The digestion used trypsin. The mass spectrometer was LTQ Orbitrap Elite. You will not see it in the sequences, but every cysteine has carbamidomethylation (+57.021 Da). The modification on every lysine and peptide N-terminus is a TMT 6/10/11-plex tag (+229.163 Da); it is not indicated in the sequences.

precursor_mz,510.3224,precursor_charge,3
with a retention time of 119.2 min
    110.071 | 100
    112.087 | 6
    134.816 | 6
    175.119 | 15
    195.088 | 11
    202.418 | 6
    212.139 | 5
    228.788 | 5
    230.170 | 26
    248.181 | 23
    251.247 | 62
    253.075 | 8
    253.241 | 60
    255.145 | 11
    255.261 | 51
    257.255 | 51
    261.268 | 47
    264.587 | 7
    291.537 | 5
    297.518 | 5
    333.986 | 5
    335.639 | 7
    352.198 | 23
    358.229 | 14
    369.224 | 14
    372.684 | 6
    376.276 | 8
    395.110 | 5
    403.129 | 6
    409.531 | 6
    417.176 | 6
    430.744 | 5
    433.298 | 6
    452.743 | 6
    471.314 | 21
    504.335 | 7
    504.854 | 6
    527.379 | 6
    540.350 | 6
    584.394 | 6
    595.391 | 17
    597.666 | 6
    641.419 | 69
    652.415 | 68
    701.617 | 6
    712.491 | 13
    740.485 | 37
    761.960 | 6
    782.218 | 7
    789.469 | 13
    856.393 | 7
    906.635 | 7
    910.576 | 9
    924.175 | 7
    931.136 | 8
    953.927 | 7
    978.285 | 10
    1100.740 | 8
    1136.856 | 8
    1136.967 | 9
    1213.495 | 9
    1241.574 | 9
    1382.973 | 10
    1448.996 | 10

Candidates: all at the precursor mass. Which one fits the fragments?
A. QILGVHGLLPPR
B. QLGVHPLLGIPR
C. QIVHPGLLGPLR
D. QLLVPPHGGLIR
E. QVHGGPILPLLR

Answer: A
Matched b and y ion counts: 10 for A, 3 for B, 3 for C, 4 for D and 2 for E.

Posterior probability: 0.99
Peak labels: 110.071: imm H; 112.087: imm R-17; 175.119: y1; 230.170: tag ion; 255.145: y2-17; 352.198: y3-17; 358.229: b1; 369.224: y3; 471.314: b2; 584.394: b3; 595.391: y5; 641.419: b4; 652.415: y6; 712.491: a5; 740.485: b5; 789.469: y7